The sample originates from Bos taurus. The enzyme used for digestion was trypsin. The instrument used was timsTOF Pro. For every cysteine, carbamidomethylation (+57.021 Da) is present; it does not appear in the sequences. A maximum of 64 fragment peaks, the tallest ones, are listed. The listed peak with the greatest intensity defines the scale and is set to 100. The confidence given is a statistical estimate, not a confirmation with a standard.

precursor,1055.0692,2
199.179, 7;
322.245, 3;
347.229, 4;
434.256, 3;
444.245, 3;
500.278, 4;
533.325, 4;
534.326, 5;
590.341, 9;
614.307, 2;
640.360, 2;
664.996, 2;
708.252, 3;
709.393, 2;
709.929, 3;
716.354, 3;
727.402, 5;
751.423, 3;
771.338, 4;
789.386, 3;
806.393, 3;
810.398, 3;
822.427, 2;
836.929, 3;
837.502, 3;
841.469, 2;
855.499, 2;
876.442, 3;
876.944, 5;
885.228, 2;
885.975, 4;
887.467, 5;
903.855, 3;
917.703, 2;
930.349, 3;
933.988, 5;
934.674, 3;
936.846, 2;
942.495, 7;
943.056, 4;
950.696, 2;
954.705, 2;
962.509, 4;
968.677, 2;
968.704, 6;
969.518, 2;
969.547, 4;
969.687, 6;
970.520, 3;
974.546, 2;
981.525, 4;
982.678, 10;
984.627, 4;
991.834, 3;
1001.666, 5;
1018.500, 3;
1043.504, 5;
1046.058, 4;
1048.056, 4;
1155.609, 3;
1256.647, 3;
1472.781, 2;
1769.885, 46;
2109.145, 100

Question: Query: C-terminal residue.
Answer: Lysine [K].

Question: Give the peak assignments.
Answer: a2 199.179 | b3-18 322.245 | y3 347.229 | y4 434.256 | y5 533.325 | b5-18 534.326 | y6 590.341 | y7-18 709.393 | y7 727.402 | y15^2 836.929 | y16-18^2 876.442 | y16-17^2 876.944 | y9 969.547 | p-18^2 1046.058 | y10 1155.609 | y11 1256.647 | y16 1769.885 | p 2109.145

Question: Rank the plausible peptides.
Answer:
1. LLLPDSLTTWEIHGVSLSK	firm